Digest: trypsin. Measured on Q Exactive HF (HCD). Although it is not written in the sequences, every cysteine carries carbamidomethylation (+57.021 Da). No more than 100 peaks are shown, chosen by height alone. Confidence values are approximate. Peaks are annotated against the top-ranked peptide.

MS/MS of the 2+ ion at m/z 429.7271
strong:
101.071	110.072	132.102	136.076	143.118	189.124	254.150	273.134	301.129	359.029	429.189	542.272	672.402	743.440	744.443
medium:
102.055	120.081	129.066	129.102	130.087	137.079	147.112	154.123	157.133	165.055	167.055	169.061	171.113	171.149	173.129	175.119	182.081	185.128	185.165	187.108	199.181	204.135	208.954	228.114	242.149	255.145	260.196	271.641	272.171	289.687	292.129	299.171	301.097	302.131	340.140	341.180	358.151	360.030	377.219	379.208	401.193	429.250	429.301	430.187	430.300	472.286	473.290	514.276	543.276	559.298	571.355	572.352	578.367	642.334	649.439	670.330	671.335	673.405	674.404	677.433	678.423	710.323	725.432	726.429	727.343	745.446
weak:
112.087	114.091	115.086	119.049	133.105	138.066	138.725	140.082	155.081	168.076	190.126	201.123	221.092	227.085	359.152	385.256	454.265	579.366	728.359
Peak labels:
* 101.071 = Imm-Q
* 110.072 = Imm-H
* 114.091 = y_1-H2O
* 132.102 = y_1
* 133.105 = y_1 13C
* 136.076 = Imm-Y
* 137.079 = Imm-Y 13C
* 171.113 = y_2-H2O
* 189.124 = y_2
* 190.126 = y_2 13C
* 242.149 = internal-GAL
* 271.641 = b_5(2+)
* 273.134 = a_2
* 292.129 = internal-YGA
* 299.171 = y_3-H2O
* 301.129 = b_2
* 302.131 = b_2 13C
* 340.140 = b_3-H2O
* 358.151 = b_3
* 359.152 = b_3 13C
* 514.276 = a_5
* 542.272 = b_5
* 543.276 = b_5 13C
* 642.334 = a_6
* 670.330 = b_6
* 671.335 = b_6 13C
* 710.323 = b_7-NH3
Peptide: HYGALQGL (prob. 90%)
PTMs: none; Calculated mass: 857.4396 Da; Bonds covered: 5 of 7; Measured neutral mass: 857.440 Da